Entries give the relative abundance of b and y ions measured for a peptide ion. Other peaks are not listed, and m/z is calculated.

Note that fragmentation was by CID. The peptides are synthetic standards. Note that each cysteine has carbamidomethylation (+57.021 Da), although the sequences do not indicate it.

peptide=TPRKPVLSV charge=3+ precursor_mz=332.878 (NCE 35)
118.086	22 y1
199.108	1 b2
205.118	19 y2
242.156	1 b4^2
290.682	1 b5^2
318.202	27 y3
340.216	3 b6^2
355.209	1 b3
399.763	1 y7^2
417.271	7 y4
440.274	100 b8^2
448.290	9 y8^2
483.304	1 b4
514.324	1 y5
580.357	1 b5
642.419	1 y6
679.425	1 b6
792.509	1 b7

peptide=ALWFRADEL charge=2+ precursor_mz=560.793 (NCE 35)
185.128	9 b2
261.145	3 y2
302.158	1 y5^2
371.208	11 b3
373.211	1 b6^2
376.171	2 y3
430.724	1 b7^2
447.209	6 y4
468.732	100 y7^2
495.246	53 b8^2
518.276	5 b4
525.274	6 y8^2
603.310	13 y5
674.377	12 b5
745.414	7 b6
750.378	33 y6
860.441	15 b7
936.457	49 y7
989.484	26 b8
1049.542	1 y8

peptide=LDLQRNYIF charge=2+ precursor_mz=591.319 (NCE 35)
166.086	1 y1
229.118	2 b2
279.170	7 y2
342.202	1 b3
370.706	1 b6^2
420.722	1 y6^2
442.234	1 y3
452.238	37 b7^2
470.261	2 b4
477.264	7 y7^2
508.780	100 b8^2
556.277	1 y4
626.362	5 b5
712.378	4 y5
740.405	3 b6
840.436	3 y6
903.468	33 b7
953.520	2 y7
1016.552	20 b8
1068.547	1 y8

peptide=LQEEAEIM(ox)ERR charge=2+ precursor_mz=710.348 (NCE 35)
242.150	15 b2
331.220	100 y2
360.695	4 y5^2
371.193	11 b3
425.216	2 y6^2
460.263	5 y3
460.735	54 y7^2
500.235	9 b4
525.256	59 y8^2
571.272	11 b5
607.298	12 y4
623.293	10 b10^2
653.806	12 y10^2
720.382	21 y5
813.399	15 b7
849.425	6 y6
920.462	12 y7
960.434	8 b8
1049.504	3 y8
1089.477	38 b9
1178.547	3 y9
1245.578	26 b10